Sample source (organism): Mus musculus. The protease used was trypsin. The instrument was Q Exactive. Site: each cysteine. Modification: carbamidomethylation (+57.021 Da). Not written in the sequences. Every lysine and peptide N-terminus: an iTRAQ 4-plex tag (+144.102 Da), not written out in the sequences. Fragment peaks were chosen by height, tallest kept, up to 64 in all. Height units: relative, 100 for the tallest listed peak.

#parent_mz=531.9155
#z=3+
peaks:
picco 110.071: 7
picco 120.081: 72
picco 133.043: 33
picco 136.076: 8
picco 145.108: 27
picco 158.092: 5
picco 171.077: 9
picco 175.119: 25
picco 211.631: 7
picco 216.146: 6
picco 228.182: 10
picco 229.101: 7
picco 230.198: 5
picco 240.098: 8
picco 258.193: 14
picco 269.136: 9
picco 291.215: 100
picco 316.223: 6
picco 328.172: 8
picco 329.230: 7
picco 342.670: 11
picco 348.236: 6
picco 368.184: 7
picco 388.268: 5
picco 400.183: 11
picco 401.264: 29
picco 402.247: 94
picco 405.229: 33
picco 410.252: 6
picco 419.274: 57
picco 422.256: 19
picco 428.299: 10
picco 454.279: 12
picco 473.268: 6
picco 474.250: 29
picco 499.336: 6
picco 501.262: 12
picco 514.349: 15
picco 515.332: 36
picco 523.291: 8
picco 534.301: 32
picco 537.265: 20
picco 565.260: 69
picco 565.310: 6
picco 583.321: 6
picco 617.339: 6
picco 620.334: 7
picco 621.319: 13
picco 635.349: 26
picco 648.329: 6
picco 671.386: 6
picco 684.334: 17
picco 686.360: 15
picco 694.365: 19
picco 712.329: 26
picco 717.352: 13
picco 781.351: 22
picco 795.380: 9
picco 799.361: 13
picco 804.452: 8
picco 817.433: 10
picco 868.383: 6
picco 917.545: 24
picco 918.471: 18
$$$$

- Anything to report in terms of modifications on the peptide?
  Yes, report oxidation on M2.

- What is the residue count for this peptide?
  Number of residues: 10.

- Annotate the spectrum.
  291.215 y1
419.274 y2
534.301 y3
635.349 y4
795.380 y5
258.193 b1
405.229 b2
565.260 b3
712.329 b4
799.361 b5
401.264 y2-H2O
402.247 y2-NH3
617.339 y4-H2O
501.262 b3-CH4SO
648.329 b4-CH4SO
781.351 b5-H2O
230.198 a1
537.265 a3
684.334 a4
120.081 immonium F
133.043 immonium C(cam)
145.108 cleaved tag

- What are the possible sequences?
  - LM[Oxidation]CFSCTDQK (99%)

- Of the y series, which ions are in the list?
  y1, y2, y3, y4 and y5.